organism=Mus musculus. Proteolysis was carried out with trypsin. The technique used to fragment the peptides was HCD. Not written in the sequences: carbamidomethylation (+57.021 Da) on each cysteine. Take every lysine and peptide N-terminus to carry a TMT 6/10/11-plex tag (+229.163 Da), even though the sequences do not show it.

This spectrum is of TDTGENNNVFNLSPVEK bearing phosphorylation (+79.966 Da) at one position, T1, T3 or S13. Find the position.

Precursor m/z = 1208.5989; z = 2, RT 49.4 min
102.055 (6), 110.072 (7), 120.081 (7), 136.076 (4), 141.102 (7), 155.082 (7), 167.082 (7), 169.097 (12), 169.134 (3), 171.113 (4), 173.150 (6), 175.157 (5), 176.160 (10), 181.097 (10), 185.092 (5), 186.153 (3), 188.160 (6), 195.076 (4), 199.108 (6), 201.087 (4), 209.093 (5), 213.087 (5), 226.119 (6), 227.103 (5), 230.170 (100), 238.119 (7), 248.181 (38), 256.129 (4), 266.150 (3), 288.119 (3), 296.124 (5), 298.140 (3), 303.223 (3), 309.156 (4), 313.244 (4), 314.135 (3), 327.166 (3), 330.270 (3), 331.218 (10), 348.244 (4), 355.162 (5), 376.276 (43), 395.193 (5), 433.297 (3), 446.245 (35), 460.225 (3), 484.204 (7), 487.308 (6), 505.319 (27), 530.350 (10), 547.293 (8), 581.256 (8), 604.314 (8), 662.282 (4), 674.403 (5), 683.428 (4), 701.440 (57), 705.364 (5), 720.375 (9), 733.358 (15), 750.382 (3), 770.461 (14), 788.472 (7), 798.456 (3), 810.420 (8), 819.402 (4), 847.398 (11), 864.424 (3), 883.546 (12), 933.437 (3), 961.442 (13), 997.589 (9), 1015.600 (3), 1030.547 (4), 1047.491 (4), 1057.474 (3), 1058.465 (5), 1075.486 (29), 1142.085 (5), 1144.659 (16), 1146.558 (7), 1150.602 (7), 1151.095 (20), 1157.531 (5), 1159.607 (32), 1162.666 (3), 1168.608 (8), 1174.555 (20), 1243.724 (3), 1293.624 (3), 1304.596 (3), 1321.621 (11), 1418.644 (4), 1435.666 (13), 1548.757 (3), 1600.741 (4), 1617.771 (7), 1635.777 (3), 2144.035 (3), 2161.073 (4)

Take b5 at 733.358, b8 at 1075.486 and b9 at 1174.555: this evidence fits S13 and not T3. Judged by b2 at 446.245, b8 at 1075.486 and b9 at 1174.555, the fit is to S13 and not to T1. The modified site is S13, giving TDTGENNNVFNLS[+79.9663]PVEK.

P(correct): 0.99
Marked peaks: 230.170 = cleaved tag, 701.440 = y4, 376.276 = y1, 446.245 = b2, 1159.607 = prec-H3PO4²⁺, 1075.486 = b8, 505.319 = y2, 1174.555 = b9, 1144.659 = y8-H3PO4, 733.358 = b5, 770.461 = y5-H3PO4, 1435.666 = b11, 961.442 = b7, 883.546 = y6-H3PO4, 847.398 = b6, 1321.621 = b10, 331.218 = b1, 997.589 = y7-H3PO4, 547.293 = b3, 604.314 = b4, 1146.558 = a9, 1617.771 = b13-H3PO4, 120.081 = imm(F), 102.055 = imm(E), 487.308 = y2-H2O, 705.364 = a5, 1157.531 = b9-NH3, 1058.465 = b8-NH3, 1047.491 = a8, 683.428 = y4-H2O, 1418.644 = b11-NH3, 819.402 = a6, 303.223 = a1, 1243.724 = y9-H3PO4, 1548.757 = b12, 1057.474 = b8-H2O, 1293.624 = a10, 1304.596 = b10-NH3, 288.119 = internal TGE